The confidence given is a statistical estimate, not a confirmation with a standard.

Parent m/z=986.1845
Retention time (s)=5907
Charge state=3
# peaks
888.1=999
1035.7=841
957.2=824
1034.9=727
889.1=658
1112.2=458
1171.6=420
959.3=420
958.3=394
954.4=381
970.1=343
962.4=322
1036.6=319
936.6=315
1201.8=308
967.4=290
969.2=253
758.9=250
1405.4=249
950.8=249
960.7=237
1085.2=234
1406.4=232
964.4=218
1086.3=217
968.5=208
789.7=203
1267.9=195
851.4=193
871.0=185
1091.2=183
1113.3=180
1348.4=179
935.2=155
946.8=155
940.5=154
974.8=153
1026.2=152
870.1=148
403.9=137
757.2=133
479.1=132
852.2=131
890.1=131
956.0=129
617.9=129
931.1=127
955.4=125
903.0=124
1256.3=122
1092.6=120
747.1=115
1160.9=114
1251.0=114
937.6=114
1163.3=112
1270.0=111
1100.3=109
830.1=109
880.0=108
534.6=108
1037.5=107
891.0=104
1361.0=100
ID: AFADALDAIPMALAENSGLQPIETLSAVK - uncertain, 60% / something unlisted - uncertain, 40%
Precursor neutral mass: 2955.532 Da
Peak assignments:
  403.9 y4
  479.1 y9++
  747.1 y7
  851.4 b17++
  880.0 b18++
  888.1 b9
  889.1 b9 isotope
  936.6 b19++
  957.2 y9
  958.3 y9 isotope
  1034.9 y20++
  1085.2 y10
  1091.2 y21++
  1160.9 b23-H2O++
  1405.4 b28++

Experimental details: Peptides were generated by digestion with trypsin. MS/MS fragmentation: CID. Fragment m/z values are accurate only to about 0.5.